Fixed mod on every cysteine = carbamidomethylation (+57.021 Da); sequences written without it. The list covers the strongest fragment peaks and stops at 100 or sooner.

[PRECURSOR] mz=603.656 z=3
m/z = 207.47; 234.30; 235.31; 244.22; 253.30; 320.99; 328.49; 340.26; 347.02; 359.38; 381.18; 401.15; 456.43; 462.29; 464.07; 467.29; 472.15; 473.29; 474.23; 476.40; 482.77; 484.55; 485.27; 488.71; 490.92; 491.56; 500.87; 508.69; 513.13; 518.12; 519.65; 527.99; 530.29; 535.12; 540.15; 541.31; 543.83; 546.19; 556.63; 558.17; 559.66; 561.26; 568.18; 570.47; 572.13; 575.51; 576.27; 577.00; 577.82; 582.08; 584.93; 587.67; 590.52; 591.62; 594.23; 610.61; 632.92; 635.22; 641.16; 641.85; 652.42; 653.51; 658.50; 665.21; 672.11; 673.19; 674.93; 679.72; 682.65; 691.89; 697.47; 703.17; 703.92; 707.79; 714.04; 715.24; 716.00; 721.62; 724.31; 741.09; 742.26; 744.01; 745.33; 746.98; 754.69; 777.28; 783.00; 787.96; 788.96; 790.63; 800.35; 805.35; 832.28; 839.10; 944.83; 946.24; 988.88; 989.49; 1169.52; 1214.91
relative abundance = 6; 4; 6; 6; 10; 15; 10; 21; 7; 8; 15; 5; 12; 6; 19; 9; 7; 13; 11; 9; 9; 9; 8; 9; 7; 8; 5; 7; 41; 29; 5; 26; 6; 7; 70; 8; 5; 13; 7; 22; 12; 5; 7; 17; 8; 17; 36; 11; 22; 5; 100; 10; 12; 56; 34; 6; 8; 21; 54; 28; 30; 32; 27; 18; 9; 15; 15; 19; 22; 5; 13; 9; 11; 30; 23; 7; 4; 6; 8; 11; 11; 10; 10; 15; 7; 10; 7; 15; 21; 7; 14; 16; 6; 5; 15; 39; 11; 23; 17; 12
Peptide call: KALNLPSDESLIM[Oxidation]FSK
Probability: 99%
PTMs: oxidation on M13
Formula: C80H133N19O26S
Share of listed intensity explained: 21%
Cleavages seen: 7 of 15
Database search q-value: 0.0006
Precursor neutral mass: 1807.946 Da
Order not fixed by the main ion series: K1-A2, L3-N4, P6-S7, D8-E9, S10-L11, I12-M13, F14-K16
Fragment ions: 381.18 = y3, 484.55 = b9++, 527.99 = y4 or b10++, 540.15 = b5, 541.31 = b5 isotope, 584.93 = b11++, 635.22 = y11++, 641.16 = y5, 691.89 = y12++, 724.31 = b7, 805.35 = y14++

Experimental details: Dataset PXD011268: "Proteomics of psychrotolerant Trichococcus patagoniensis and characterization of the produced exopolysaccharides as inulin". The sample was taken from Trichococcus patagoniensis. Experimental condition: strain: DSM 18806T; material: cells; treatment: growth at 0 °C; extract: French press lysate, in-gel tryptic digest; fraction: gel slice d. Digestion of the proteins employed trypsin. Instrument used: LTQ Orbitrap. Fragmentation used: CID. Fragment m/z values are accurate only to about 0.5.